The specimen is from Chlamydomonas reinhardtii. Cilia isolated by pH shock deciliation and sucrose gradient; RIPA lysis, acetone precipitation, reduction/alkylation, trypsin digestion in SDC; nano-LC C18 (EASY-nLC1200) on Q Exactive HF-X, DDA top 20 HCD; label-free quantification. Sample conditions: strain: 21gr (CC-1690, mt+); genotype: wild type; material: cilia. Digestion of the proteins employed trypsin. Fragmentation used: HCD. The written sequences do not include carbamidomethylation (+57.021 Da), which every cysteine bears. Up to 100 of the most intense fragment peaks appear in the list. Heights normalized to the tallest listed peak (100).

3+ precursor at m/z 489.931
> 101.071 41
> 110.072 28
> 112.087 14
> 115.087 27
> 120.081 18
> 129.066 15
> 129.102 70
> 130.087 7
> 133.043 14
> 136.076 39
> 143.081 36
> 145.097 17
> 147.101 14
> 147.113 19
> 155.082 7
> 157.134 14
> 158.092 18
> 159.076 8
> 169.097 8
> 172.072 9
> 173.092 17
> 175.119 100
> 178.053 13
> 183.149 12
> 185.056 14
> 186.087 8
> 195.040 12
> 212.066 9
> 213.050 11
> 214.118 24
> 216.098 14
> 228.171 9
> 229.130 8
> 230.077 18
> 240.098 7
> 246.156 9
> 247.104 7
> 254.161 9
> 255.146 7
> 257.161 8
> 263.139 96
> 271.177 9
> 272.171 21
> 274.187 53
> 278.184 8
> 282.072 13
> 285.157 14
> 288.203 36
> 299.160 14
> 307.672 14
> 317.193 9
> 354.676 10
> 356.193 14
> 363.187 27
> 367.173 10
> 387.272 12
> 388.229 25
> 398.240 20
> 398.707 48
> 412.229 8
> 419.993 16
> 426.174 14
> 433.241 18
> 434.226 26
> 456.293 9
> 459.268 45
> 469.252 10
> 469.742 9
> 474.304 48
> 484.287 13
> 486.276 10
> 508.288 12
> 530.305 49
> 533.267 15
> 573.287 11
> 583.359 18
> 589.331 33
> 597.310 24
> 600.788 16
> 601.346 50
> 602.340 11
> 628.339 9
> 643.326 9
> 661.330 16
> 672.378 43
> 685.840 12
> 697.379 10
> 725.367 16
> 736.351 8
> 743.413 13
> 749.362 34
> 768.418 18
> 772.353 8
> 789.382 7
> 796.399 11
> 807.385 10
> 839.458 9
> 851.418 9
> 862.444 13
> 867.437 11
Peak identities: 175.119 y1, 246.156 y2, 317.193 y3, 388.229 y4, 459.268 y5, 530.305 y6, 601.346 y7, 672.378 y8, 743.413 y9, 254.161 b2, 412.229 b4, 469.252 b5, 597.310 b6, 299.160 b6++, 725.367 b7, 363.187 b7++, 796.399 b8, 398.707 b8++, 867.437 b9, 434.226 b9++, 469.742 b10++, 158.092 y1-NH3, 229.130 y2-NH3, 354.676 b7-NH3++, 214.118 int(AAA), 216.098 int(GTG), 285.157 int(AAAA), 101.071 imm. Q, 112.087 imm. R-NH3
Peptide: RPGTGQQAAAAAAAAR
Match probability: 99%
Modified residues: none | Elemental formula: C59H102N24O20 | Share of listed intensity explained: 36% | Cleavages seen: 13 of 15 | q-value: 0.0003 | Neutral mass: 1466.771 Da